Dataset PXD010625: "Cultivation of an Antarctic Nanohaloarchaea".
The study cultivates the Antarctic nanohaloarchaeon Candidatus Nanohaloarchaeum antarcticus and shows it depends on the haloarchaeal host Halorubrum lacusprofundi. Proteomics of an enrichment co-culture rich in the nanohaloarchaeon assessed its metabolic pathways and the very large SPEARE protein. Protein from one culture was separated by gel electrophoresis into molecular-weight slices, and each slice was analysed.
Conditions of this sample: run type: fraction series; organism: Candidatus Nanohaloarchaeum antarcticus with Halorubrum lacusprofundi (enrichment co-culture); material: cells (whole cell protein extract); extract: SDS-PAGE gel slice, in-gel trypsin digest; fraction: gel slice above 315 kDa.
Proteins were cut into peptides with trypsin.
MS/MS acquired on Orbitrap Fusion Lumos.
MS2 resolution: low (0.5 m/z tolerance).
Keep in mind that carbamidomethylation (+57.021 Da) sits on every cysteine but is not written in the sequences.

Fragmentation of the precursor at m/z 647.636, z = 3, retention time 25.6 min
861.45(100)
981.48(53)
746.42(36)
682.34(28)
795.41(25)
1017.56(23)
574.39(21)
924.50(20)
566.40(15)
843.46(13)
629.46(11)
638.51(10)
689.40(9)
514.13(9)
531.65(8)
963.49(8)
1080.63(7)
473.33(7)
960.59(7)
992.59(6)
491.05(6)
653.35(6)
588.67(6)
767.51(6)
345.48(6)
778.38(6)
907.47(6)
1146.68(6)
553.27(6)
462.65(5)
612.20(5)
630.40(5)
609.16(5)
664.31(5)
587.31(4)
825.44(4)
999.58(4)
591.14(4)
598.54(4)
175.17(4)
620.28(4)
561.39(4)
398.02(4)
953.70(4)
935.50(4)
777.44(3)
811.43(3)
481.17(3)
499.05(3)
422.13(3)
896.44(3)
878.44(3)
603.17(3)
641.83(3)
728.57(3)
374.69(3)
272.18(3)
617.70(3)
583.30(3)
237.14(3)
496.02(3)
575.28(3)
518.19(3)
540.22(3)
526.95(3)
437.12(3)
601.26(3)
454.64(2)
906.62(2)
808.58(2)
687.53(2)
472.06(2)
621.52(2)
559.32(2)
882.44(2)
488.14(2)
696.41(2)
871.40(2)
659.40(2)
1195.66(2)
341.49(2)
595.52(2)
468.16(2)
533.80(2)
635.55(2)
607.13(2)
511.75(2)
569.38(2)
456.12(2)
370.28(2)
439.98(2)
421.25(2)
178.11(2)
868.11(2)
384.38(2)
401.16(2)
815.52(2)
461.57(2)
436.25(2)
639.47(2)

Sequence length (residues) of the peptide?
Length: 18 residues.

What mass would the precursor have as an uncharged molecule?
Result 1939.886 Da; calc: (m/z − 1.00728) × 3.

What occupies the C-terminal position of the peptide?
R, arginine.

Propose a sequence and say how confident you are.
VHNTDDLEGVDGDTQAVR
Confidence in the match: secure, 99%

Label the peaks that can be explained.
| m/z | ion |
|---|---|
| 175.17 | y1 |
| 237.14 | b2 |
| 473.33 | y4 |
| 531.65 | b10-H2O^2 |
| 574.39 | y5 |
| 575.28 | y5+i |
| 664.31 | b6-H2O |
| 682.34 | b6 |
| 689.40 | y6 |
| 746.42 | y7 |
| 777.44 | b7-H2O |
| 778.38 | b7-NH3 |
| 795.41 | b7 |
| 843.46 | y8-H2O |
| 861.45 | y8 |
| 907.47 | b8-NH3 |
| 924.50 | b8 |
| 960.59 | y9 |
| 963.49 | b9-H2O |
| 981.48 | b9 |
| 1017.56 | y10 |
| 1080.63 | b10 |
| 1146.68 | y11 |
| 1195.66 | b11 |